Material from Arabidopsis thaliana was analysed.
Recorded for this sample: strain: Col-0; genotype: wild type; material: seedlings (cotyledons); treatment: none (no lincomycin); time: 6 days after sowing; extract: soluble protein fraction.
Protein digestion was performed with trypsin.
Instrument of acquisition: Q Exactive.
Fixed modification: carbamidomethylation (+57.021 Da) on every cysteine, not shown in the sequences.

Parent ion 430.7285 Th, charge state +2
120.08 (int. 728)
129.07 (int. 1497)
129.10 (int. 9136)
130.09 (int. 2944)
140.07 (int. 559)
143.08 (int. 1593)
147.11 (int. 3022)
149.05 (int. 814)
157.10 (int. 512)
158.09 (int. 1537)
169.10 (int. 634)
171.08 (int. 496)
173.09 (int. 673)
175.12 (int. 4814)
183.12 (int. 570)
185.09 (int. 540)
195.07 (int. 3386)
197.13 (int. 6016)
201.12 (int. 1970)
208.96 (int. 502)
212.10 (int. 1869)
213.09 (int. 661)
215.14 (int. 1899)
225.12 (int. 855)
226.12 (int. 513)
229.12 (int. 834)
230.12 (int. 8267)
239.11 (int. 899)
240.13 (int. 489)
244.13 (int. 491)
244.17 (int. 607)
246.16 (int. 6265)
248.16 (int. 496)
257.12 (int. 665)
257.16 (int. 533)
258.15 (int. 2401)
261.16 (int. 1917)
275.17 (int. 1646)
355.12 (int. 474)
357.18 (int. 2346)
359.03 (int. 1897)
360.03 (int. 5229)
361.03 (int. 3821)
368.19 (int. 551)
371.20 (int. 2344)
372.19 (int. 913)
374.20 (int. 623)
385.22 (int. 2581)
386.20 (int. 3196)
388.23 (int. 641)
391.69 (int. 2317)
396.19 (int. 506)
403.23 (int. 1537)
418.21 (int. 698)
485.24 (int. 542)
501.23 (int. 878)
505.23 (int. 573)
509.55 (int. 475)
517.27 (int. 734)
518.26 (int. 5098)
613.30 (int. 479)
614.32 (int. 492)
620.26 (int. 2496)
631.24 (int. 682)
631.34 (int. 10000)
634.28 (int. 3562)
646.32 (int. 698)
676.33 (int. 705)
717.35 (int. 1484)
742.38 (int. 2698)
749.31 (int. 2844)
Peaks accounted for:
147.11 → y_1+
275.17 → y_2+
403.23 → y_3+
518.26 → y_4+
631.34 → y_5+
230.12 → b_2+
129.10 → y_1-H2O+
130.09 → y_1-NH3+
257.16 → y_2-H2O+
258.15 → y_2-NH3+
385.22 → y_3-H2O+
386.20 → y_3-NH3+
501.23 → y_4-NH3+
614.32 → y_5-NH3+
742.38 → y_6-NH3+
371.20 → y_6-H2O++
212.10 → b_2-H2O+
213.09 → b_2-NH3+
357.18 → internal QLD
485.24 → internal QLDQ
ID: TQLDQQK
Confidence: confident, 99%
PTMs: none; Molecular formula: C35H61N11O14; Calculated mass: 859.4399 Da; Bonds covered: 5 of 6; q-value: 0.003; Measured neutral mass: 859.442 Da; Stretches of unproven order: T1-Q2